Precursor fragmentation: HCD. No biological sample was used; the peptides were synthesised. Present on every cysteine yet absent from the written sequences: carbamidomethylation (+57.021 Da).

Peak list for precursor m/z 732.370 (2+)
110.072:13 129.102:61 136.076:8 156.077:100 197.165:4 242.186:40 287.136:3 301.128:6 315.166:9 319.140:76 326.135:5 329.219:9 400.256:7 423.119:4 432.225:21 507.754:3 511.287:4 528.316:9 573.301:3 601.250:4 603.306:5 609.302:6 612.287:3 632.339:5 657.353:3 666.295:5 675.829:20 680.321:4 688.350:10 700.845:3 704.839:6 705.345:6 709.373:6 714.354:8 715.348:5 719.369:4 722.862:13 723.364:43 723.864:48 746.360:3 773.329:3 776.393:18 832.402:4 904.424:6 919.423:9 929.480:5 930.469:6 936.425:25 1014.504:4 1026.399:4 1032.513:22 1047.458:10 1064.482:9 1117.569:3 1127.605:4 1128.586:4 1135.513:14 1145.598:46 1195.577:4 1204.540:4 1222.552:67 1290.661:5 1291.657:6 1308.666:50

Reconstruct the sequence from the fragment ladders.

The precursor ion (m/z 732.370, charge 2+) has a neutral mass of 1462.725 Da.

y ions: C-terminus first, starting mass water plus a proton (19.018):
y1 156.077: +137.059 = H
y2 319.140: +163.063 = Y
y3 432.225: +113.085 = L/I
y5 632.339: +200.114 = a gap that could be L/I + S, or T + V
y6 719.369: +87.030 = S
y7 776.393: +57.024 = G
y8 936.425: +160.032 = C(+57.02)
y9 1064.482: +128.057 = Q
y10 1135.513: +71.031 = A
y11 1222.552: +87.039 = S
MH+ - last y ion: 241.18 = a gap that could be K + L/I

With a proton (1.007) as the starting point, the b ladder from the N-terminus reads:
b2 242.186: +241.179 = a gap that could be K + L/I
b3 329.219: +87.033 = S
b4 400.256: +71.037 = A
b5 528.316: +128.060 = Q
b6 688.350: +160.034 = C(+57.02)
b8 832.402: +144.052 = a gap that could be G + S
b9 919.423: +87.021 = S
b10 1032.513: +113.090 = L/I
b11 1145.598: +113.085 = L/I
b12 1308.666: +163.068 = Y
The whole peptide (MH+ - H2O) lies 137.06 above the last b ion, matching H

Sequence with mass gaps: <gap 241.179>SAQCGSSLLYH. Any L could be I.

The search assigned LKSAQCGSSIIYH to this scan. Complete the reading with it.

- LK: calculated 241.179, observed 241.179
Calculated mass 1462.724 Da; observed 1462.725 Da.

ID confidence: confident
Matched peaks:
y1: 156.077
y2: 319.140
y11: 1222.552
b12: 1308.666
precursor-NH3++: 723.864
b11: 1145.598
precursor-H2O++: 723.364
b2: 242.186
y8: 936.425
b10: 1032.513
y3: 432.225
y12++: 675.829
y7: 776.393
y10: 1135.513
immonium H: 110.072
y9-NH3: 1047.458
b6: 688.350
y9: 1064.482
b3: 329.219
b5: 528.316
b9: 919.423
immonium Y: 136.076
b4: 400.256
y2-H2O: 301.128
b12-H2O iso1: 1291.657
b12-H2O: 1290.661
y5: 632.339
b10-H2O: 1014.504
y6: 719.369
y11-H2O: 1204.540
b5-NH3: 511.287
b8: 832.402
b11-NH3: 1128.586
SAQ internal: 287.136
b11++: 573.301
b10-H2O++: 507.754